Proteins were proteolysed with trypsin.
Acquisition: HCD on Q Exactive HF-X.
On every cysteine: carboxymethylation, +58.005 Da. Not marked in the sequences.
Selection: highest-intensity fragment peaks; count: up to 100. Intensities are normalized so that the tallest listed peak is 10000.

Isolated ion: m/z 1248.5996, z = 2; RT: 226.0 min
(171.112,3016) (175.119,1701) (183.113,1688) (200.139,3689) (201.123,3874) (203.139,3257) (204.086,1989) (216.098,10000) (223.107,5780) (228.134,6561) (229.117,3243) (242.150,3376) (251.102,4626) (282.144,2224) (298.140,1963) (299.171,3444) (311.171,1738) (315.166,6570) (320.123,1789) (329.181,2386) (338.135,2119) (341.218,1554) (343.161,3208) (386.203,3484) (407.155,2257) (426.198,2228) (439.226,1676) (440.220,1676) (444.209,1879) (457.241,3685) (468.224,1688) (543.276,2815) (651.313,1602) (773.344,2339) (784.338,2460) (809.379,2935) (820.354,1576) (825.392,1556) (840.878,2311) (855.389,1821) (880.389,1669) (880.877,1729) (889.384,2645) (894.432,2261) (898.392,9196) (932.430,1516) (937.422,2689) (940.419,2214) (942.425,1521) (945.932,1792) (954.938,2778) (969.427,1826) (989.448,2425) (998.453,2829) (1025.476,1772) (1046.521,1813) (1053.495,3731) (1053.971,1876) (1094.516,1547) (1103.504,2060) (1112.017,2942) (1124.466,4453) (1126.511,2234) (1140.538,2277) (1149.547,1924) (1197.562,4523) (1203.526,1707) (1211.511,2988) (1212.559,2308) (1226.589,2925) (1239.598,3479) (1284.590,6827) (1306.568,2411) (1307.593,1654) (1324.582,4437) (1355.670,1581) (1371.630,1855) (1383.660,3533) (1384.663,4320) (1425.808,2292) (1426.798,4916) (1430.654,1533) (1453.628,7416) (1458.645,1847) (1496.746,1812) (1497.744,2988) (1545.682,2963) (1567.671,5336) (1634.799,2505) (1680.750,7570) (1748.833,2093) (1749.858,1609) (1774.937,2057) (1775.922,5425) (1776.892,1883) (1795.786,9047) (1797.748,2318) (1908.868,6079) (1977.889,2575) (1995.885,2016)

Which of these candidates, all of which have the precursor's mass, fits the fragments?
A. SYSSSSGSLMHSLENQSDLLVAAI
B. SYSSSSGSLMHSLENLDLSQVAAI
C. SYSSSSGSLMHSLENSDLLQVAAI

B, SYSSSSGSLMHSLENLDLSQVAAI. Matching the b and y ions to the spectrum gives 10 for A, 18 for B and 12 for C.

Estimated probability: 99%
Annotated peaks:
| m/z | ion |
|---|---|
| 203.139 | y2 |
| 223.107 | a2 |
| 242.150 | int. VAA |
| 251.102 | b2 |
| 299.171 | int. QVA |
| 311.171 | int. LSQ-18 |
| 315.166 | int. SQV |
| 320.123 | b3-18 |
| 329.181 | int. LSQ |
| 338.135 | b3 |
| 343.161 | int. NLD |
| 386.203 | int. SQVA |
| 407.155 | b4-18 |
| 444.209 | int. SLEN |
| 784.338 | b15^2+ |
| 840.878 | b16^2+ |
| 889.384 | b17-18^2+ |
| 898.392 | b17^2+ |
| 945.932 | b18-18^2+ |
| 954.938 | b18^2+ |
| 989.448 | b19-18^2+ |
| 998.453 | b19^2+ |
| 1053.971 | b20-17^2+ |
| 1103.504 | b21-17^2+ |
| 1112.017 | b21^2+ |
| 1124.466 | b11 |
| 1211.511 | b12 |
| 1239.598 | precursor-18^2+ |
| 1306.568 | b13-18 |
| 1324.582 | b13 |
| 1453.628 | b14 |
| 1567.671 | b15 |
| 1680.750 | b16 |
| 1795.786 | b17 |
| 1908.868 | b18 |
| 1977.889 | b19-18 |
| 1995.885 | b19 |